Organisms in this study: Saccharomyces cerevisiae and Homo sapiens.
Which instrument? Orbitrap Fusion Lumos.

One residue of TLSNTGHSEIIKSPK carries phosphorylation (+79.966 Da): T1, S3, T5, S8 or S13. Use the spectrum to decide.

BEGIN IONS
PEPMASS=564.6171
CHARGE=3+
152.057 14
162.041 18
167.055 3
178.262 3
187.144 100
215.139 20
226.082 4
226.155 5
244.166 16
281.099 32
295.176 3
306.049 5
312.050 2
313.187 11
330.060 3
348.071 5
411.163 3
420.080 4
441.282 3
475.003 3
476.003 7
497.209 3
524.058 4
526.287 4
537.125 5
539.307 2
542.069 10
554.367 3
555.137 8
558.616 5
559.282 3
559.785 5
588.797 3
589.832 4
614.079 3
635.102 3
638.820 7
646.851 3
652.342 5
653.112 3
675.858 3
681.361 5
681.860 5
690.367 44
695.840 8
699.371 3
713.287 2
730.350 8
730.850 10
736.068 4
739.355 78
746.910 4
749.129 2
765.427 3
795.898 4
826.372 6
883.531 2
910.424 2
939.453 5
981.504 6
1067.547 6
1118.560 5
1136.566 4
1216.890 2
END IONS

Evidence: y3 at 411.163, y5 at 652.342 and y6 at 765.427. Fits S13. Does not fit S8. Supporting ion data: y9^2 at 559.785, y8 at 981.504 and y9 at 1118.560. Fit: S13, not T5. S13 fits y11^2 at 638.820, y12^2 at 695.840 and y8 at 981.504; the alternative, S3, fails to. TLSNTGHSEIIKS[Phospho]PK, with S13 as the site.

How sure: 0.99
Peak labels:
  244.166 y2
  411.163 y3
  652.342 y5
  765.427 y6
  981.504 y8
  1118.560 y9
  559.785 y9^2
  638.820 y11^2
  695.840 y12^2
  739.355 y13^2
  795.898 y14^2
  215.139 b2
  226.155 y2-H2O
  313.187 y3-H3PO4
  441.282 y4-H3PO4
  554.367 y5-H3PO4
  883.531 y8-H3PO4
  539.307 y10-H3PO4^2
  589.832 y11-H3PO4^2
  646.851 y12-H3PO4^2
  690.367 y13-H3PO4^2
  730.350 y13-H2O^2
  730.850 y13-NH3^2
  746.910 y14-H3PO4^2
  1136.566 b11-NH3
  675.858 b13-H3PO4^2
  187.144 a2
  558.616 precursor-H2O^3